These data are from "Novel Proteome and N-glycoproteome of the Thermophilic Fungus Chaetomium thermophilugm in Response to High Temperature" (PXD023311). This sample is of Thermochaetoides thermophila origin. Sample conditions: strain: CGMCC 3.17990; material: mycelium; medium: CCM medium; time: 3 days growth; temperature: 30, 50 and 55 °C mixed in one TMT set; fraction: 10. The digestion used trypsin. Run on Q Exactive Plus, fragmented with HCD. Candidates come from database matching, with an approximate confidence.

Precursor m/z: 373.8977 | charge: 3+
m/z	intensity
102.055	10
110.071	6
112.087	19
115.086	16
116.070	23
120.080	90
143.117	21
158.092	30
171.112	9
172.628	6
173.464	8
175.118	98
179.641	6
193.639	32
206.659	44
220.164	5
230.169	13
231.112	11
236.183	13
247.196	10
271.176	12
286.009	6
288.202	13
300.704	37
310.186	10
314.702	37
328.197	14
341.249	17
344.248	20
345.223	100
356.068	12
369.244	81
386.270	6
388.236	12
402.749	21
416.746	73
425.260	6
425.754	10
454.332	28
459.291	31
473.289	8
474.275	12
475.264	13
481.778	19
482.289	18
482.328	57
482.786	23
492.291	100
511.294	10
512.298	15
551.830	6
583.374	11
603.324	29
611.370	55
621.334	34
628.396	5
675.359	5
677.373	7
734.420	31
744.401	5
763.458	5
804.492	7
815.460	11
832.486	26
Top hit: (tmt)-RLEFGIR, confident
PTMs: a TMT 6/10/11-plex tag on the N-terminus
Formula: C48[13C]4H87N14[15N]O12
Precursor error: -4.5 ppm
Bonds covered: 6 of 6
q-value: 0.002
Protein's organism: Chaetomium thermophilum
What each peak is:
102.055 → immonium E
112.087 → immonium R-NH3
120.080 → immonium F
143.117 → internal-GI-CO
158.092 → y1-NH3
171.112 → internal-GI
175.118 → y1
193.639 → b1 2+
230.169 → tag ion
271.176 → y2-NH3
288.202 → y2
314.702 → b3 2+
328.197 → y3-NH3
345.223 → y3
386.270 → b1
388.236 → b4 2+
416.746 → b5 2+
473.289 → b6 2+
475.264 → y4-NH3
482.328 → b2-NH3
492.291 → y4
603.324 → y5-H2O
611.370 → b3-NH3
621.334 → y5
628.396 → b3
734.420 → y6
804.492 → a5
815.460 → b5-NH3
832.486 → b5